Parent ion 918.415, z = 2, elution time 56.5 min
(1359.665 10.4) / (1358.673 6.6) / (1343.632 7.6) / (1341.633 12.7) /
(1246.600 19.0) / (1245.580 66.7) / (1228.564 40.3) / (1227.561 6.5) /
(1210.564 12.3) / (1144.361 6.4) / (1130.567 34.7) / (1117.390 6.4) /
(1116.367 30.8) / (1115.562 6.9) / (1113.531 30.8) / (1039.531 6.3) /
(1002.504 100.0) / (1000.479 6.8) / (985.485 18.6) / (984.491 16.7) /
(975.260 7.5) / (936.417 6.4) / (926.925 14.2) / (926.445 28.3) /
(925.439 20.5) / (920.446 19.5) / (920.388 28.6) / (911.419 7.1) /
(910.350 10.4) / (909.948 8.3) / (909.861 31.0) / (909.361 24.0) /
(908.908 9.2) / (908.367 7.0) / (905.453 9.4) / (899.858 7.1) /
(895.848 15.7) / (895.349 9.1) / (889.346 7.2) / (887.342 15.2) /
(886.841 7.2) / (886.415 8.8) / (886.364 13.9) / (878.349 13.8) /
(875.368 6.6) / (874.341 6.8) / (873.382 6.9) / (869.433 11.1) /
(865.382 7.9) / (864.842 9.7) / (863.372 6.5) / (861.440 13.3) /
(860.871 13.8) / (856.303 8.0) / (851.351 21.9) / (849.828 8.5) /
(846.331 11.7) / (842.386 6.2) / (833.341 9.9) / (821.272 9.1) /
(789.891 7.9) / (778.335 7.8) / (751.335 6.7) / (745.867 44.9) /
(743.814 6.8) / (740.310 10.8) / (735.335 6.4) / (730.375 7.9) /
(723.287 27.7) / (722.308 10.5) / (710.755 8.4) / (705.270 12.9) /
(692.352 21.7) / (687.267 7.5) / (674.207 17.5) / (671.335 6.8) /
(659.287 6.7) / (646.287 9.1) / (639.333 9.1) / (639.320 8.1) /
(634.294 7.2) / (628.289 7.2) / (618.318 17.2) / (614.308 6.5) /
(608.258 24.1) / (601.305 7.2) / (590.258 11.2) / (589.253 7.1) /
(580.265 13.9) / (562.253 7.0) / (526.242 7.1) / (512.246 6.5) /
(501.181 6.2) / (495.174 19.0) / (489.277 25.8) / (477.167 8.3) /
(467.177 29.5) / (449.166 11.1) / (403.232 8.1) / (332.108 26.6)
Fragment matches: 489.277 y4, 618.318 y5, 905.453 y7, 1002.504 y8, 1113.531 y9, 1228.564 y10, 1341.633 y11, 671.335 y11++, 332.108 b3, 495.174 b4, 608.258 b5, 723.287 b6, 601.305 y5-NH3, 984.491 y8-H2O, 985.485 y8-NH3, 1210.564 y10-H2O, 477.167 b4-H2O, 705.270 b6-H2O, 467.177 a4, 580.265 a5
Best candidate: TDDYLDQ[-17.0265]PC[+71.0371]LETVNR (likely, 75%)
Precursor neutral mass: 1834.815 Da

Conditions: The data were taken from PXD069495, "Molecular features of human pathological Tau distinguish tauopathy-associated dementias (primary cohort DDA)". Sample source (organism): Homo sapiens. The sample: material: cerebral cortex; clinical group: chronic traumatic encephalopathy; extract: sarkosyl-insoluble fraction. Digested with trypsin. Note that the instrument was timsTOF Pro.